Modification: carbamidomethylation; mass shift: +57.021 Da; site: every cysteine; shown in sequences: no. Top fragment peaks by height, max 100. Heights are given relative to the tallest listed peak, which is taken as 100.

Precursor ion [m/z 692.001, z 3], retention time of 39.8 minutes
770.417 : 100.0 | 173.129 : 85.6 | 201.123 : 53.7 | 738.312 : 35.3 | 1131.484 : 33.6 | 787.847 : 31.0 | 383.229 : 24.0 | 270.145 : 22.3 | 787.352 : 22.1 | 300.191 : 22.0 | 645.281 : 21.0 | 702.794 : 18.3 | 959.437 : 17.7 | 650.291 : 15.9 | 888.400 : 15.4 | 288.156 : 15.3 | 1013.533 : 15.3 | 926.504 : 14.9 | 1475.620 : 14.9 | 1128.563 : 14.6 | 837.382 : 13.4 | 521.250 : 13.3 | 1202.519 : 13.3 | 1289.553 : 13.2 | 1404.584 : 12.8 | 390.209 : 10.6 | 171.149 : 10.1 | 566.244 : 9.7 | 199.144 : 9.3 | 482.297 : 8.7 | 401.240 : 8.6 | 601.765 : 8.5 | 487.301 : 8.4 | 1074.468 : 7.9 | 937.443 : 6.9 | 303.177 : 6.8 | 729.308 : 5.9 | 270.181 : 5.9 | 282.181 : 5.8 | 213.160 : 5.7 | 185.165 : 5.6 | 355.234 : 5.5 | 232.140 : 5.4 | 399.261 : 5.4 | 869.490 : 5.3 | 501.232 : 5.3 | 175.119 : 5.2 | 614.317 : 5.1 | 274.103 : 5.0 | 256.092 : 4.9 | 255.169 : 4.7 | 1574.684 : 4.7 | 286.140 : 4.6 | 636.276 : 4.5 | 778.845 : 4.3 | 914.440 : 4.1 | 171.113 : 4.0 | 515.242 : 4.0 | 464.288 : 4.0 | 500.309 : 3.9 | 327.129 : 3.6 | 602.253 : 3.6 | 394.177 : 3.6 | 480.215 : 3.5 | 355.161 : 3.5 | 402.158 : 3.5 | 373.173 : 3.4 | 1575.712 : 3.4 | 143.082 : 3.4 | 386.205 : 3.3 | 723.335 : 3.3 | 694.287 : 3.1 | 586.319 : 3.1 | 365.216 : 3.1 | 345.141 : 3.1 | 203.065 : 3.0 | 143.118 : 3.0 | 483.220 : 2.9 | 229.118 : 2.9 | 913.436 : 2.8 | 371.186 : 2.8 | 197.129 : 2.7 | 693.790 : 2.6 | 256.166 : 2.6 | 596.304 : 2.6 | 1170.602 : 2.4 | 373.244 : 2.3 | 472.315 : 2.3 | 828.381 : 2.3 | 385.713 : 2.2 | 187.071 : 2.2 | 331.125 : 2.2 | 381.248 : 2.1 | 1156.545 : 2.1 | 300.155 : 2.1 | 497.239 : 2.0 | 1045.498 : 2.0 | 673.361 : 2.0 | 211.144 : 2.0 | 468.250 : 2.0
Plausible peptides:
* TVSLVVADSAGDATHEMSAGR: 0.99
Chemical formula: C84H140N26O33S
Matched intensity: 73%
Bond coverage: 19 of 20
Protein: Malto-oligosyltrehalose trehalohydrolase (treZ, Q0RNX1)
Assignments: 143.12 is int. VA-28, 171.11 is int. VA, 171.15 is int. VV-28, 173.13 is a2, 175.12 is y1, 185.17 is int. LV-28, 187.07 is int. AD, 199.14 is int. VV, 201.12 is b2, 203.07 is int. DS, 213.16 is int. LV, 232.14 is y2, 256.09 is int. ADS-18, 270.15 is b3-18, 270.18 is int. VVA, 274.10 is int. ADS, 282.18 is int. VSL-18, 286.14 is int. VAD, 288.16 is b3, 300.19 is int. VSL, 303.18 is y3, 331.13 is int. DSAG, 345.14 is int. ADSA, 373.17 is int. VADS, 373.24 is a4, 383.23 is b4-18, 390.21 is y4, 394.18 is y7(2+), 399.26 is int. VSLV, 401.24 is b4, 472.32 is a5, 482.30 is b5-18, 500.31 is b5, 521.25 is y5, 566.24 is y11(2+), 601.77 is y12(2+), 636.28 is y13-18(2+), 645.28 is y13(2+), 650.29 is y6, 693.79 is y14-18(2+), 694.29 is y14-17(2+), 702.79 is y14(2+), 729.31 is y15-18(2+), 738.31 is y15(2+), 778.85 is y16-18(2+), 787.35 is y7, 787.85 is y16(2+), 828.38 is y17-18(2+), 837.38 is y17(2+), 888.40 is y8, 937.44 is y19(2+), 959.44 is y9, 1074.47 is y10, 1131.48 is y11, 1202.52 is y12, 1289.55 is y13, 1404.58 is y14, 1475.62 is y15, 1574.68 is y16
Probably mixed in: AALDSGVPADAIAGR/2 at m/z 692.37, with 143.08 is b2, 256.17 is b3, 487.30 is y5, 614.32 is b7, 673.36 is y7, 770.42 is y8, 869.49 is y9, 926.50 is y10, 1013.53 is y11, 1128.56 is y12

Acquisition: The biological material was derived from Frankia alni ACN14a. Experimental condition: strain: ACN14a. Proteolytic enzyme: trypsin. Note that the instrument was Q Exactive.